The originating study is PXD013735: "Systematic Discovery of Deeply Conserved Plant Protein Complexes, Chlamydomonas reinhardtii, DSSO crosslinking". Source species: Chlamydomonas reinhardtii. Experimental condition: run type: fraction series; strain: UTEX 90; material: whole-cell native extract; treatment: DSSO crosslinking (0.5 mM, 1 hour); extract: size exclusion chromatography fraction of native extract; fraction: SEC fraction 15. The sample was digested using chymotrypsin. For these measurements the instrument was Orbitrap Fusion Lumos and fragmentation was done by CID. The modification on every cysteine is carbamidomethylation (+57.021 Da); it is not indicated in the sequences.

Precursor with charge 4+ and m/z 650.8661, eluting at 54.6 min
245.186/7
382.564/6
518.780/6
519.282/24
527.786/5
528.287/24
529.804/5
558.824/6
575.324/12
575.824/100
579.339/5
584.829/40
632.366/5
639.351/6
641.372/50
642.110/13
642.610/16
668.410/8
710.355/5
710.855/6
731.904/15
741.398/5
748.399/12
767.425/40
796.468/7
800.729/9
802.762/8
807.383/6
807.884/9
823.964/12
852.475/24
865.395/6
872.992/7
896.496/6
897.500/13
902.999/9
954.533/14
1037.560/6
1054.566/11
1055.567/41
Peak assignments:
y6 748.399
y9(3+) 382.564
y12(2+) 731.904
y13(2+) 767.425
y14(2+) 823.964
y15(2+) 852.475
y16(2+) 902.999
b6 668.410
b7 796.468
b9 954.533
Peptide call: IRVAIDQTGIATTDRLKPERAIY (0.90)
Mods: none
Molecular formula: C114H194N34O35
Calculated mass: 2599.4446 Da
Precursor mass error: -3.6 ppm
Intensity explained: 24%
Bonds covered: 8 of 22
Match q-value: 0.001
From protein: Peptidase M11 gametolysin domain-containing protein (CHLRE_03g144564v5, A8J363)
Protein positions: 523-545
Taxon: Chlamydomonas reinhardtii
Stretches of unproven order: I1-D6, T12-D14, R15-K17, P18-Y23